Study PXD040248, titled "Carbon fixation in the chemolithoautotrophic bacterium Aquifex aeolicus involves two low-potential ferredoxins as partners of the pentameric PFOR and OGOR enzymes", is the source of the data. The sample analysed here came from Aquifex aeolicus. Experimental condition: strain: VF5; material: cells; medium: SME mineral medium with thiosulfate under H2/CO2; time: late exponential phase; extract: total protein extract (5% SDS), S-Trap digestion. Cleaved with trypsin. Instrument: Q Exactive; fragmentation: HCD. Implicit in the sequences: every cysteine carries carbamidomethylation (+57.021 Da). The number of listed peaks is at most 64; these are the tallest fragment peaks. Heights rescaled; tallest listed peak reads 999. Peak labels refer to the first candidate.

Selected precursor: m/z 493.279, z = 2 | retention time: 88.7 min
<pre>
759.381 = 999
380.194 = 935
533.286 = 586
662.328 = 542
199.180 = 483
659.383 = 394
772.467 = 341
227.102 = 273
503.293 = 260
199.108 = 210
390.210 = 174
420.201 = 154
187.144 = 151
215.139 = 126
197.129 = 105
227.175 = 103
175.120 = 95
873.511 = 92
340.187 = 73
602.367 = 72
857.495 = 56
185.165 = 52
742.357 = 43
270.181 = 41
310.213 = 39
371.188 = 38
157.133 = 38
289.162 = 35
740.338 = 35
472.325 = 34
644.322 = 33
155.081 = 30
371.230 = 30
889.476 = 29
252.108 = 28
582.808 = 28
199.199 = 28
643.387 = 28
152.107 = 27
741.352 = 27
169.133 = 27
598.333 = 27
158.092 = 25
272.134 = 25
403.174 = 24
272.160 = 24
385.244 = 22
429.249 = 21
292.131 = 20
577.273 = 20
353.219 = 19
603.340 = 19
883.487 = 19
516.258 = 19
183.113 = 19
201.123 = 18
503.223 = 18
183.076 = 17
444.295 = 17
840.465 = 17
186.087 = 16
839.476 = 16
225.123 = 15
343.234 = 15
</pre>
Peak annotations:
175.12 → y1
289.16 → y2
420.20 → y3
533.29 → y4
662.33 → y5
759.38 → y6
380.19 → y6^2+
227.18 → b2
158.09 → y1-NH3
272.13 → y2-NH3
403.17 → y3-NH3
516.26 → y4-NH3
644.32 → y5-H2O
742.36 → y6-NH3
371.19 → y6-H2O^2+
199.18 → a2
199.11 → int PE-CO
227.10 → int PE
340.19 → int LPE
Proposed sequence: LLPELMNR (very high)
Modifications: none
Calculated monoisotopic mass: 984.5426 Da
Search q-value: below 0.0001
Protein's organism: Aquifex aeolicus
Measured neutral mass: 984.543 Da